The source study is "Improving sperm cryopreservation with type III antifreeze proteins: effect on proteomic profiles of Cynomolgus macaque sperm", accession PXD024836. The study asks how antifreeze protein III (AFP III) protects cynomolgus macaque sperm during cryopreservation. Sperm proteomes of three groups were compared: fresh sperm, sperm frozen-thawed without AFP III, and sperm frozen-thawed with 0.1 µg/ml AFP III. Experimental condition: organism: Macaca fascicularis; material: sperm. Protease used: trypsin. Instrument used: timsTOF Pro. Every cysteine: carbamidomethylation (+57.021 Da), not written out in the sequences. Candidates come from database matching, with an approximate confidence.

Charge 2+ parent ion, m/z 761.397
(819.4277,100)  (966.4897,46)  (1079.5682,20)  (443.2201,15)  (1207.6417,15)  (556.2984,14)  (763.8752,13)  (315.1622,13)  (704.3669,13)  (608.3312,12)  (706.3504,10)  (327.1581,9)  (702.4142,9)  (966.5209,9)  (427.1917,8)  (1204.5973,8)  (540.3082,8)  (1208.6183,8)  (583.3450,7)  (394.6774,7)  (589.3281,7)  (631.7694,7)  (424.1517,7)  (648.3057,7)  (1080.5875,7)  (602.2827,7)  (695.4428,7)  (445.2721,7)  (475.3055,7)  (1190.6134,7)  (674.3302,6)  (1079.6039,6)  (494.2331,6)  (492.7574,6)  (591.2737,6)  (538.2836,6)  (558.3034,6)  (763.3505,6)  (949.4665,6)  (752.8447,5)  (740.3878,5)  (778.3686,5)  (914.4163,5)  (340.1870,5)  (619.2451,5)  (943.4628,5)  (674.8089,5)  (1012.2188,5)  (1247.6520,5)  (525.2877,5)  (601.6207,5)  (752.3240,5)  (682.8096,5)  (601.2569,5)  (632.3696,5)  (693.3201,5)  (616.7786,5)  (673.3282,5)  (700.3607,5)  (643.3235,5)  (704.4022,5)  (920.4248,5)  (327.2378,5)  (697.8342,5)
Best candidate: NSLQLFPNYNLAK
Confidence in the match: secure, 99%
Modified residues: none
Calculated monoisotopic mass: 1520.7987 Da
Share of listed intensity explained: 45%
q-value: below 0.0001
Neutral mass: 1520.779 Da
Order not shown by the fragments: S2-L3, P7-N8, N10-K13
Marked peaks: 445.2721 -> y4, 608.3312 -> y5, 819.4277 -> y7, 966.4897 -> y8, 1079.6039 -> y9, 1207.6417 -> y10, 704.3669 -> y12++, 315.1622 -> b3, 443.2201 -> b4, 556.2984 -> b5, 949.4665 -> y8-NH3, 1190.6134 -> y10-NH3, 538.2836 -> b5-H2O, 602.2827 -> internal PNYNL